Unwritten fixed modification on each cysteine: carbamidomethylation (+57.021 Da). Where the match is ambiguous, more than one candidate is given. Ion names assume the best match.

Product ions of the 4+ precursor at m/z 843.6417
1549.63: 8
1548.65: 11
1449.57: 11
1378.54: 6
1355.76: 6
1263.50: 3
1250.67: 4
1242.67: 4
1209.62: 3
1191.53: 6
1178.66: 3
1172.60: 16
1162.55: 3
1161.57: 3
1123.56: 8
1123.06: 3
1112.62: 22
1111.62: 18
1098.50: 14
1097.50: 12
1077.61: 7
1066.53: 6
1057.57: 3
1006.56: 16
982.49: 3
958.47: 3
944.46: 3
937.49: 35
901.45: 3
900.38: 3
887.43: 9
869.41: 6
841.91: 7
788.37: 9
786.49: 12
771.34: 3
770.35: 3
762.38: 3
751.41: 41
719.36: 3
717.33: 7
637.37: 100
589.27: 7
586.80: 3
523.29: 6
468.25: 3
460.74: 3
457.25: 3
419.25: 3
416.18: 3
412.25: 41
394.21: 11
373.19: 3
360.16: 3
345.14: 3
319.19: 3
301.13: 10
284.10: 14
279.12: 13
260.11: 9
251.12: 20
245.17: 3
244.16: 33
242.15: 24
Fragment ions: [(412.25, "y4"), (637.37, "y6 +PQ"), (319.19, "y6++"), (751.41, "y7 +N"), (937.49, "y8 +W"), (242.15, "b3 +GAI"), (373.19, "b4 +M"), (589.27, "b6 +DT"), (717.33, "b7 +Q"), (788.37, "b8 +A"), (887.43, "b9 +V"), (958.47, "b10 +A"), (523.29, "y5-NH3"), (460.74, "y8-NH3++"), (841.91, "y16-NH3++"), (982.49, "y19-NH3++"), (770.35, "b8-H2O"), (771.34, "b8-NH3"), (869.41, "b9-H2O"), (301.13, "internal WN"), (345.14, "internal DTQ"), (360.16, "internal IMD"), (394.21, "internal PQPA"), (416.18, "internal DTQA")]
Best match: GAIMDTQAVADACSSGHIAGYSGDVWNPQPAPK
Probability correct: 90%
PTMs: only the fixed ones
Calculated mass: 3370.5347 Da
Error: +0.9 ppm
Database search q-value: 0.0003
Source protein: Formate dehydrogenase, mitochondrial (GSMUA_204030.1, A0A804I759)
Precursor neutral mass: 3370.538 Da
Order not shown by the fragments: G1-I3, D5-T6, D11-V25, P28-Q29, P30-K33

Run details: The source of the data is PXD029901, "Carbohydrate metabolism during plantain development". Organism: Musa AAB Group. Conditions of this sample: material: fruit pulp; extract: phenol extraction, ammonium acetate precipitation, tryptic digest. The peptides come from proteins digested with trypsin. These spectra were measured on Q Exactive.